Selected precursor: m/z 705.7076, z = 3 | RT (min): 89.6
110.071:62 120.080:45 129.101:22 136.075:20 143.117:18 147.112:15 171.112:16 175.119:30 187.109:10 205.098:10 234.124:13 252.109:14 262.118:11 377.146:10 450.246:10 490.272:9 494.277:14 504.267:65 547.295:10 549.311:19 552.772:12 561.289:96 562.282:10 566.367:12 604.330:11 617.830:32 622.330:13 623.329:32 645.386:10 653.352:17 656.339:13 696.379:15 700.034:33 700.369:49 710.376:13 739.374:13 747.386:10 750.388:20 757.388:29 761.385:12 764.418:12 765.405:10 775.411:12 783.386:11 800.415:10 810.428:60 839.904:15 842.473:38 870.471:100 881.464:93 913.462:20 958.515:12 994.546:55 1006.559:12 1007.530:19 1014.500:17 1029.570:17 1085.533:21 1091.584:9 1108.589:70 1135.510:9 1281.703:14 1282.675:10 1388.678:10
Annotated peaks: 175.119 y(1); 450.246 y(3); 549.311 y(4); 696.379 y(5); 810.428 y(6); 881.464 y(7); 994.546 y(8); 1108.589 y(9); 623.329 y(10)²⁺; 656.339 b(5); 757.388 b(6); 870.471 b(7); 1007.530 b(8); 504.267 b(8)²⁺; 561.289 b(9)²⁺; 617.830 b(10)²⁺; 653.352 b(11)²⁺; 710.376 b(12)²⁺; 739.374 b(6)-H2O; 552.772 b(9)-NH3²⁺; 842.473 a(7); 700.034 parent-NH3³⁺; 234.124 NF-CO internal; 252.109 HN internal; 262.118 NF internal; 110.071 H immonium; 120.080 F immonium; 700.369 parent-NH3³⁺ M+1
Candidate peptides:
#1 QRIEETLHNLANFVQFR | high
Modified residues: none
Molecular formula: C94H147N29O27
Intensity explained: 69%
Bonds covered: 11 of 16
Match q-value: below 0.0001
From protein: NOL1/NOP2/sun family protein (TGME49_288530, S8EZR0)
Location: 220-236
Taxon: Toxoplasma gondii
Precursor neutral mass: 2114.101 Da
Residues whose order the peaks leave open: Q1-E5, Q15-F16

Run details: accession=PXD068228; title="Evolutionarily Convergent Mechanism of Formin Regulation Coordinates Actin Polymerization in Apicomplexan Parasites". The sample was sourced from Toxoplasma gondii ME49. The protease used was trypsin. Measured on Orbitrap Eclipse.